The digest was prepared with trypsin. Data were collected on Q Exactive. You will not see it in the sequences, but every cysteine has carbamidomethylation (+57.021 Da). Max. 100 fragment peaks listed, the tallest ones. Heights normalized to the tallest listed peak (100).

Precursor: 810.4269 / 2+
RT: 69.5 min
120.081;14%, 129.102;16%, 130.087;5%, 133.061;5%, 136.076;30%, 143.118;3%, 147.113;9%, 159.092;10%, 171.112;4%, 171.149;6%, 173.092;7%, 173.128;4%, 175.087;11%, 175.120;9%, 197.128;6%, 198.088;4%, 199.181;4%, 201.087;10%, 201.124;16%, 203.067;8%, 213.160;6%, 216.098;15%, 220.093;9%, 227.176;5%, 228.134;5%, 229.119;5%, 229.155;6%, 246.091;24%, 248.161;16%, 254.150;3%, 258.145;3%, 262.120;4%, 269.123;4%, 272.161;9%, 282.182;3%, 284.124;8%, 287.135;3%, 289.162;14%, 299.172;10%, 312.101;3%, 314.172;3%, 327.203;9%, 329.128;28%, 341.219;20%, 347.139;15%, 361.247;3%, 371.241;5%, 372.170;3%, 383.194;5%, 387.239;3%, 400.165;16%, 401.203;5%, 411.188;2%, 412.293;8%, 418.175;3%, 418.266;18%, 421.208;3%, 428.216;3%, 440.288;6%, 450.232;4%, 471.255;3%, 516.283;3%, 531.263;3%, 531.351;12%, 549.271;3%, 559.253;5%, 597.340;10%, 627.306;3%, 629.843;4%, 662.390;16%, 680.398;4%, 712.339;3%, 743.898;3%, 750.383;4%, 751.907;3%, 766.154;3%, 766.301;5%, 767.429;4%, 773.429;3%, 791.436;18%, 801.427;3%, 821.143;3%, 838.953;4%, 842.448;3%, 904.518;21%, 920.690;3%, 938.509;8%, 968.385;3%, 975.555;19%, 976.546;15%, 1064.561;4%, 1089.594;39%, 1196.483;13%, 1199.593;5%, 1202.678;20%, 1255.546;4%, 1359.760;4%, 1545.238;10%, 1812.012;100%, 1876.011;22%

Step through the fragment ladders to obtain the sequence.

Neutral mass 1618.839 Da (precursor m/z 810.4269, 2+).

Here is the y series, read from the C-terminus and starting from water plus a proton (19.018):
y1 147.113: +128.095 = K
y2 248.161: +101.048 = T
y3 361.247: +113.086 = L/I
y4 418.266: +57.019 = G
y5 531.351: +113.085 = L/I
y6 662.390: +131.039 = M
y7 791.436: +129.046 = E
y8 904.518: +113.082 = L/I
y9 975.555: +71.037 = A
y10 1089.594: +114.039 = N
y11 1202.678: +113.084 = L/I
The gap from the last y ion to the whole peptide (MH+) is 417.17, which corresponds to unidentified residues

b series (read from the N-terminus; start 1.007, a proton):
b2 246.091: +245.084 = a gap consistent with M + N
b3 347.139: +101.048 = T
b4 418.175: +71.036 = A
b5 531.263: +113.088 = L/I

That gives [245.084]TALNALEMLGLTK; these steps do not settle the rest. L stands for leucine or isoleucine, which have the same mass.

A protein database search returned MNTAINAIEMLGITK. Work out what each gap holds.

MN accounts for the 245.084 gap (calc. 245.083).
Calculated mass 1618.842 Da; observed 1618.839 Da.

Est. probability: 0.99
Annotated peaks:
mz,ion
129.102,y1-H2O
130.087,y1-NH3
147.113,y1
246.091,b2
248.161,y2
254.150,internal GIT-H2O
269.123,internal NTA-H2O
272.161,internal GIT
287.135,internal NTA
299.172,internal AIN
314.172,internal AIE
329.128,b3-H2O
347.139,b3
361.247,y3
400.165,b4-H2O
418.175,b4
418.266,y4
428.216,internal NAIE
531.263,b5
531.351,y5
662.390,y6
773.429,y7-H2O
791.436,y7
801.427,precursor-H2O²⁺
904.518,y8
975.555,y9
1089.594,y10
1202.678,y11